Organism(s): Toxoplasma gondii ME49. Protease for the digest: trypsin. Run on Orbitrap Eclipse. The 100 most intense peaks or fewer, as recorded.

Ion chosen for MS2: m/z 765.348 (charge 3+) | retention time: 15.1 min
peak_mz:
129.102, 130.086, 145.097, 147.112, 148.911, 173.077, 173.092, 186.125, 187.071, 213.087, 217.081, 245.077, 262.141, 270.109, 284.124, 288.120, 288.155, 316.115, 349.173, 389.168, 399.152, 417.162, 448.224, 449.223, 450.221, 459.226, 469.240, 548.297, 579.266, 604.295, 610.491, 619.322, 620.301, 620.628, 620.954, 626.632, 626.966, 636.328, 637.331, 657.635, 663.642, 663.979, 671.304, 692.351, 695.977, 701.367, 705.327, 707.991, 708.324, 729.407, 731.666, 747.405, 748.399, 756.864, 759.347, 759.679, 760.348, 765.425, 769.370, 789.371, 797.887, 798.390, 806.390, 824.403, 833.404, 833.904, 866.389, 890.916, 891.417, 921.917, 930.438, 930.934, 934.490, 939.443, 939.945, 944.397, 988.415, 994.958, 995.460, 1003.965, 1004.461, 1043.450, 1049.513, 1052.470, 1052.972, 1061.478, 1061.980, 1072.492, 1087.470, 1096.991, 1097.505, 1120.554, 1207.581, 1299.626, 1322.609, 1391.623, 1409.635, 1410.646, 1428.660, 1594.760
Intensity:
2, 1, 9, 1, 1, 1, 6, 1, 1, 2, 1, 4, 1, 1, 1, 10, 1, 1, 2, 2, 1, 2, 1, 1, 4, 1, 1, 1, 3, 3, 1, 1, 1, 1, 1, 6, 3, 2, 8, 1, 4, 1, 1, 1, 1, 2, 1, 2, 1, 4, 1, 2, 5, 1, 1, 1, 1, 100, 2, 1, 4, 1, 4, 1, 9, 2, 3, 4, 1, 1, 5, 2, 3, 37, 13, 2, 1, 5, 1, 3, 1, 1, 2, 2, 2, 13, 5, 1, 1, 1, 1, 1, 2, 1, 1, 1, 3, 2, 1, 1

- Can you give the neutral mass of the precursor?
  2293.022 Da, i.e. (m/z − 1.00728) × 3.

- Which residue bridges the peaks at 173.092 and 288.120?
  A gap of 115.028 fits aspartate (D), residue mass 115.027.

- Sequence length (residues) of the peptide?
  22 residues long.

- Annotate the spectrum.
  y1 +K (147.11); y2 +D (262.14); y3 +S (349.17); y4 +T (450.22); y5 +E (579.27); y6 +I (692.35); y7 +N (806.39); y8 +K (934.49); y9 +D (1049.51); y10 +A (1120.55); y11 +S (1207.58); y11^2 (604.30); y12 +D (1322.61); y13 +S (1409.64); y13^2 (705.33); y14^2 +K (769.37); y15 +G (1594.76); y15^2 (797.89); y16^2 +A (833.40); y17^2 +D (890.92); y18^2 +P (939.44); y19^2 +E (1003.97); y20^2 +D (1061.48); y20^3 (707.99); y21^2 +A (1096.99); y21^3 (731.67); b2 +TA (173.09); b3 +D (288.12); b4 +E (417.16); b11 (1087.47); y1-18 (129.10); y1-17 (130.09); y7-17 (789.37); y13-18 (1391.62); y16-18^2 (824.40); y18-18^2 (930.44); y19-18^2 (994.96); y20-18^2 (1052.47); b3-18 (270.11); b4-18 (399.15); a2 (145.10); a4 (389.17); precursor-18^3 (759.35); GK internal (186.13); AD internal (187.07); PD internal (213.09); DE-28 internal (217.08); DE internal (245.08); PDA internal (284.12); ADE internal (316.12); PDAGK internal (469.24); y20^3 iso1 (708.32); precursor-18^3 iso1 (759.68); y15^2 iso1 (798.39); y16^2 iso1 (833.90); y17^2 iso1 (891.42); y18-18^2 iso1 (930.93); y18^2 iso1 (939.95); y19-18^2 iso1 (995.46); y19^2 iso1 (1004.46); y20-18^2 iso1 (1052.97); y20^2 iso1 (1061.98); y13 iso1 (1410.65)

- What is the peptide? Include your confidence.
  * TADEPDAGKSDSADKNIETSDK, 99%